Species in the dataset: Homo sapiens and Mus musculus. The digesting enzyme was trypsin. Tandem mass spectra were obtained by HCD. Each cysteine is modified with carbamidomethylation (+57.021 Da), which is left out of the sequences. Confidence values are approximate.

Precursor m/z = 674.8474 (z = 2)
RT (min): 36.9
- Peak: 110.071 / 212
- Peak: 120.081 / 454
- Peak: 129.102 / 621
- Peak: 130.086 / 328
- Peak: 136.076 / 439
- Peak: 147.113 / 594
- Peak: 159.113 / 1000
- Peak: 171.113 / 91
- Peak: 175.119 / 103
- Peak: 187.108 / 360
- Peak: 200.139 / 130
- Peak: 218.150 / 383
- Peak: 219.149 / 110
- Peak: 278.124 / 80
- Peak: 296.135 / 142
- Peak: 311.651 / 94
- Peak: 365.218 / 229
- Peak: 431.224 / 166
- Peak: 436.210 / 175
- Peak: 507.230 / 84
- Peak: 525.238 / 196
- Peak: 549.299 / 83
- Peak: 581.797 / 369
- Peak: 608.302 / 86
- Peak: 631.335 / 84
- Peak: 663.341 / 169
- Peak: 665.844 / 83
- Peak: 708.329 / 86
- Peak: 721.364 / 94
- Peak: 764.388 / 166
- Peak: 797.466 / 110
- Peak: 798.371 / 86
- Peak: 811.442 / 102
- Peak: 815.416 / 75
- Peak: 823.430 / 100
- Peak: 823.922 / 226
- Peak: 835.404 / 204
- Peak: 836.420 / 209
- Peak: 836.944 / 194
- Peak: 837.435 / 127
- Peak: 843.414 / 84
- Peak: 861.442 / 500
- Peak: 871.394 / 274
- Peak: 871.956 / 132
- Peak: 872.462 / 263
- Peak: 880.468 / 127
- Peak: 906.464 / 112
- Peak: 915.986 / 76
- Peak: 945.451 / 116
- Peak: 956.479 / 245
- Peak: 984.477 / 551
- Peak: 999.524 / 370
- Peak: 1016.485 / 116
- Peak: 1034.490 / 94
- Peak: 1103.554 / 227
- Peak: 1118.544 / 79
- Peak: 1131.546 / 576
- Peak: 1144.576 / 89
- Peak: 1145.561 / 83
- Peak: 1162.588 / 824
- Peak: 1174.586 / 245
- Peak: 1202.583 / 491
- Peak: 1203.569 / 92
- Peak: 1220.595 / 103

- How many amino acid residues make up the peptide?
  Number of residues: 11.

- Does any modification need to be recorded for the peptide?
  No, there is none to report.

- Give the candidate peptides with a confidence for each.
  1) SVYSDRYIFAK - very strong

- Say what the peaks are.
  * 120.081 = immonium F
* 129.102 = y1-18
* 130.086 = y1-17
* 136.076 = immonium Y
* 147.113 = y1
* 159.113 = a2
* 187.108 = b2
* 200.139 = y2-18
* 218.150 = y2
* 365.218 = y3
* 581.797 = y9^2
* 631.335 = y10^2
* 665.844 = precursor-18^2
* 708.329 = b6
* 797.466 = y6
* 871.394 = b7
* 956.479 = a8
* 984.477 = b8
* 999.524 = y8
* 1103.554 = a9
* 1131.546 = b9
* 1144.576 = y9-18
* 1145.561 = y9-17
* 1162.588 = y9
* 1174.586 = a10
* 1202.583 = b10

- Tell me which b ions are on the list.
  b2, b6, b7, b8, b9 and b10.

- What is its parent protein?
  Deoxyguanosine kinase, mitochondrial (DGUOK, Q16854, Homo sapiens), residues 143 to 153; the same sequence is also encoded elsewhere (other genes: 1).

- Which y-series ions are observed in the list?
  y1, y2, y3, y6, y8, y9 and y10.

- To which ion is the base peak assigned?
  m/z 159.113, ion a2, the first 2 residues (SV), charge 1+, minus CO.